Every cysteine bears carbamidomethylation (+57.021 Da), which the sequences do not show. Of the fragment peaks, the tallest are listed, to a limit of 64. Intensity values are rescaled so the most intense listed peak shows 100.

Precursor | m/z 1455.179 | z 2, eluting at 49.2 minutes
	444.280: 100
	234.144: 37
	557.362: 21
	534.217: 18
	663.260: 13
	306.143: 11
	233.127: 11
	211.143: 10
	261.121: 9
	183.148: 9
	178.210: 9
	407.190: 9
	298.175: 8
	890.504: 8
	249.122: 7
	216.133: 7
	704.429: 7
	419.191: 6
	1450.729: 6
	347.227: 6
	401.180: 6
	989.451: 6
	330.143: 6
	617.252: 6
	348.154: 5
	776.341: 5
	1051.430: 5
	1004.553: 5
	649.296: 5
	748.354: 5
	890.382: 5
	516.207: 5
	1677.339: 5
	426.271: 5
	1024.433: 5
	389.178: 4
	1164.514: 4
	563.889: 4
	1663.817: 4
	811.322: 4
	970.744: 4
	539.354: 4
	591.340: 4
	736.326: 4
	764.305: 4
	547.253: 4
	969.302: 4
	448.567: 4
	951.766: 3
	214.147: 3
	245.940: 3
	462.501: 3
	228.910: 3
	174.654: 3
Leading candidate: TGFTPYSADEINVM[Oxidation]FSENWFLPISK [0.90]
Modifications: oxidation on M14
Intensity explained: 76%
Protein: Peptidase family U32 (Fjoh_1744, A5FJ37)
Location: 454-478
Taxon: Flavobacterium johnsoniae
Neutral mass: 2908.343 Da
Ion assignments: 234.144 = y2, 347.227 = y3, 444.280 = y4, 557.362 = y5, 704.429 = y6, 890.504 = y7, 1004.553 = y8, 306.143 = b3, 407.190 = b4, 216.133 = y2-H2O, 426.271 = y4-H2O, 539.354 = y5-H2O, 1450.729 = y12-CH4SO, 389.178 = b4-H2O, 649.296 = b6-H2O, 736.326 = b7-H2O, 1051.430 = b10-H2O, 1164.514 = b11-H2O, 183.148 = internal LP-CO, 211.143 = internal LP, 233.127 = internal PY-CO, 249.122 = internal FT, 261.121 = internal PY, 298.175 = internal PIS, 330.143 = internal PYS-H2O, 348.154 = internal PYS, 419.191 = internal PYSA, 534.217 = internal PYSAD, 663.260 = internal PYSADE

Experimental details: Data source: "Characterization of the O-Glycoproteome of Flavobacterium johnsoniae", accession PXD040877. This sample is of Flavobacterium johnsoniae UW101 origin. Experimental condition: strain: UW101; material: soluble fraction; extract: SDS-PAGE gel bands, trypsin digest. Peptides were generated by digestion with trypsin. Run on Orbitrap Fusion Lumos.